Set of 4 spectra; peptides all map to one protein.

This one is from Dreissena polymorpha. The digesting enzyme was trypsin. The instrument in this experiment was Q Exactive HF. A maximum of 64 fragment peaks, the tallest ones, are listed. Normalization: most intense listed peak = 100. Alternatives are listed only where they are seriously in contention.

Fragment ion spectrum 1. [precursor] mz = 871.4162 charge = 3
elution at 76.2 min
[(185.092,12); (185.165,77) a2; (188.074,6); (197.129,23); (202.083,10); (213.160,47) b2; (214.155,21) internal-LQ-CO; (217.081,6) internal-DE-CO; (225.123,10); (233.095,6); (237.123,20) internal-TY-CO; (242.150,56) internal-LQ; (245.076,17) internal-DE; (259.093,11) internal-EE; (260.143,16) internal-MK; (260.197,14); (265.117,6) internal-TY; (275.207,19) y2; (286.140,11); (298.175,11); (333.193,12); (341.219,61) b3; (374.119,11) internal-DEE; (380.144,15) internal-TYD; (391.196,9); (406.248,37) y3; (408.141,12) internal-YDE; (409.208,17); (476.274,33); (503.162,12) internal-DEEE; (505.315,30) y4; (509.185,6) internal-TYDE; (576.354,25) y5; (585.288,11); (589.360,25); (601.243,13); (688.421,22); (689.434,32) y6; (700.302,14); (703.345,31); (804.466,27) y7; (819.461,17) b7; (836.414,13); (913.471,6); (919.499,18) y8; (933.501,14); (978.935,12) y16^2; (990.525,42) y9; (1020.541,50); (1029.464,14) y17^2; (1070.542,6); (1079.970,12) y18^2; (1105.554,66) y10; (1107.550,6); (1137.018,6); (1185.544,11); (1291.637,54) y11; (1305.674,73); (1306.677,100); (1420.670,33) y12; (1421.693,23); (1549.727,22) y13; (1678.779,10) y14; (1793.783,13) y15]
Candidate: VLQLTTYDEEEWDADDLAVMKK (99%)

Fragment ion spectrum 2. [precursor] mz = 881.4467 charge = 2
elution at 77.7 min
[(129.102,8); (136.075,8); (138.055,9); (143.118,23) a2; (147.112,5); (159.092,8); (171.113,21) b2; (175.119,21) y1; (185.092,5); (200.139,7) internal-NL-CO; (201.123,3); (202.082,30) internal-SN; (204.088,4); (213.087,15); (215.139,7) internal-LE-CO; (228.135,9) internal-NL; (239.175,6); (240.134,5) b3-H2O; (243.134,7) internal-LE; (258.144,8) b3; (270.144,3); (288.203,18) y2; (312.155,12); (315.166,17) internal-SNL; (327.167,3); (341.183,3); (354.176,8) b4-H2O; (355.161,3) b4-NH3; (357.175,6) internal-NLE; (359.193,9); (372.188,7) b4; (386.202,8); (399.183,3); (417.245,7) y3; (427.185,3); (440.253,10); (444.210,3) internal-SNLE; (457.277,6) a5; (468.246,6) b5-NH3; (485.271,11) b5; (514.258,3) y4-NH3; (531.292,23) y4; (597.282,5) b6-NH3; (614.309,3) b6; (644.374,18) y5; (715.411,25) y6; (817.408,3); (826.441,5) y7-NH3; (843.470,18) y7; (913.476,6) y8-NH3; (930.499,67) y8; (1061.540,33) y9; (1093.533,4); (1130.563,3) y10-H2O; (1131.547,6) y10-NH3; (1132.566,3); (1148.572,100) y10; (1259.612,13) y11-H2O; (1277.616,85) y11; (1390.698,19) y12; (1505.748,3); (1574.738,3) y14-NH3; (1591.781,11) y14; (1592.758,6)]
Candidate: AVSNLESMSQALNELR (99%)

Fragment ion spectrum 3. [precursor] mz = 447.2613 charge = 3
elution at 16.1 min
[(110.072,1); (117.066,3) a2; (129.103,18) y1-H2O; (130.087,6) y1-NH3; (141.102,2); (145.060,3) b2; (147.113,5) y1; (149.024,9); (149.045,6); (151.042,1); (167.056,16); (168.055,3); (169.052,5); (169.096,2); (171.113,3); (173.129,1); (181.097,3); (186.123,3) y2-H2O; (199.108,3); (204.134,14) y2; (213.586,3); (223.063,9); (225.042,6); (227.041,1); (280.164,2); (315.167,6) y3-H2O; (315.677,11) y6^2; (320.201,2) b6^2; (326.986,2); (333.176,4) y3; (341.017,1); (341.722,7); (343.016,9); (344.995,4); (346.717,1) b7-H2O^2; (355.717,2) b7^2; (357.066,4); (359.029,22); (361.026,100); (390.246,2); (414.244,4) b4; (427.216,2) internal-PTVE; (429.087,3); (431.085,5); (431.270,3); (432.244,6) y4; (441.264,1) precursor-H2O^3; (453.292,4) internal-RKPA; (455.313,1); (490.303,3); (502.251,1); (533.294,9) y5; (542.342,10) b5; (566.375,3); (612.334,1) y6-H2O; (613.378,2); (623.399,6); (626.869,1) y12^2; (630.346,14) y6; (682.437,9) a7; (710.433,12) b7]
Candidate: SGIRKPAPTVEGK (99%)

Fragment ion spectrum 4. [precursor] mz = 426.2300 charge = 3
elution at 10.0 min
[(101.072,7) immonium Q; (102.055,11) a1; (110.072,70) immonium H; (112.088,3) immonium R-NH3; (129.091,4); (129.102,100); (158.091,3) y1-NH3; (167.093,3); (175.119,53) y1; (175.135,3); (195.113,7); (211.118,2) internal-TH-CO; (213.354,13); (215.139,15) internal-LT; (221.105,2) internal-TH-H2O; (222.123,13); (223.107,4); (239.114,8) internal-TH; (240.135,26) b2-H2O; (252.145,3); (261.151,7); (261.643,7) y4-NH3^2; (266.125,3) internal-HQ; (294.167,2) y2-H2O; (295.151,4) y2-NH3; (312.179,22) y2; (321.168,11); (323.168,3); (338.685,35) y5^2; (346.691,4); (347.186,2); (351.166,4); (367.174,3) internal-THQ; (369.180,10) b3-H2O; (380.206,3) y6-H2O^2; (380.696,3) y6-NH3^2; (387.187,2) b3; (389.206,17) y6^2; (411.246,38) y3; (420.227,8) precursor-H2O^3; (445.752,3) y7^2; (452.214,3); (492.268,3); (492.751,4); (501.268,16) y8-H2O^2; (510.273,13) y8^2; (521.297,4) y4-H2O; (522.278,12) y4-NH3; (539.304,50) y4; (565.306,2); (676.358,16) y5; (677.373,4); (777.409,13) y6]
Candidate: EKELTHQVHR (99%)

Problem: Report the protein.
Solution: Vinculin (DPMN_012852, A0A9D4N7T8).

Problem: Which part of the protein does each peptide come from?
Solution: EKELTHQVHR (159-168), VLQLTTYDEEEWDADDLAVMKK (226-247), AVSNLESMSQALNELR (304-319), SGIRKPAPTVEGK (357-369).

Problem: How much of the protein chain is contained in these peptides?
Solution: 6% coverage, from 61 of 1009 residues.